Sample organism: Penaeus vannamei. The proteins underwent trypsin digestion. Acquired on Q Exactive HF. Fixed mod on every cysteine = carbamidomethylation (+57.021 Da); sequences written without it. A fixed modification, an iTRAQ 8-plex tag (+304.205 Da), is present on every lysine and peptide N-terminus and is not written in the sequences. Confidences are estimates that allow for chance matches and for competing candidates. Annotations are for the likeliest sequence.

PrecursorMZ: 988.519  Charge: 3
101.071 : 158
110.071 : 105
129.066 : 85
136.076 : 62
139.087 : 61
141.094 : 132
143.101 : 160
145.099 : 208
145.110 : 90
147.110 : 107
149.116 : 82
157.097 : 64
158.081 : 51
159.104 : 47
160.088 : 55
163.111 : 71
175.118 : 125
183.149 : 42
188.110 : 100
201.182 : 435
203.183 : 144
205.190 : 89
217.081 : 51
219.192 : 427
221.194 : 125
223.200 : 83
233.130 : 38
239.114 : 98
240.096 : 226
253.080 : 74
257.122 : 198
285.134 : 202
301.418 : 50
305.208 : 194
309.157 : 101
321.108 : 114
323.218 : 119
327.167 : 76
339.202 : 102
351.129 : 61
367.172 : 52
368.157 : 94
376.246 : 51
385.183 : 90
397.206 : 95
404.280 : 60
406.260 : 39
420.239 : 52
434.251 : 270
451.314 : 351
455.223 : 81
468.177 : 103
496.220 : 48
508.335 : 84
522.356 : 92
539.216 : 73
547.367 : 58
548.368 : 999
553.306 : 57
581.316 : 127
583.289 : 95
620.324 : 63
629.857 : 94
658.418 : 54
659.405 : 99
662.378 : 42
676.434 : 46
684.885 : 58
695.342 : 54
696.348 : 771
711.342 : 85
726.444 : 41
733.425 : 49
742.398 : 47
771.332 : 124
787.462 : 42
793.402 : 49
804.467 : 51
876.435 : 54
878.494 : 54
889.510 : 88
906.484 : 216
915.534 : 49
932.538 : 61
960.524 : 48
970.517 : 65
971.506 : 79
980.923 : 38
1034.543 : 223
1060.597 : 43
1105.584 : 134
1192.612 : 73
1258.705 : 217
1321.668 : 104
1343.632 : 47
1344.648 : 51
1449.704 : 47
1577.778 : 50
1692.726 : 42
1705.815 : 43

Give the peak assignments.
y1 +K: 451.314
y2 +P: 548.368
y3 +Q: 676.434
y5 +QQ: 932.538
y6 +Q: 1060.597
y8 +PT: 1258.705
y8^2: 629.857
b1 +E: 434.251
b2 +F: 581.316
b3 +D: 696.348
b4 +P: 793.402
b5 +L: 906.484
b6 +Q: 1034.543
b7 +A: 1105.584
b8 +S: 1192.612
b9 +E: 1321.668
b10 +Q: 1449.704
b11 +Q: 1577.778
b12 +Q: 1705.815
y3-H2O: 658.418
y3-NH3: 659.405
y4-NH3: 787.462
y5-NH3: 915.534
y9-H2O^2: 684.885
a1: 406.260
a5: 878.494
internal QPT-H2O: 309.157
internal QPT: 327.167
internal PLQ: 339.202
internal QQQ: 385.183
internal QQPT: 455.223
internal PTQQQQ: 711.342
imm. Q: 101.071

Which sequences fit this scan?
1. EFDPLQASEQQQPTQQQQPK [0.99]

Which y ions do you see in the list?
y1, y2, y3, y5, y6 and y8.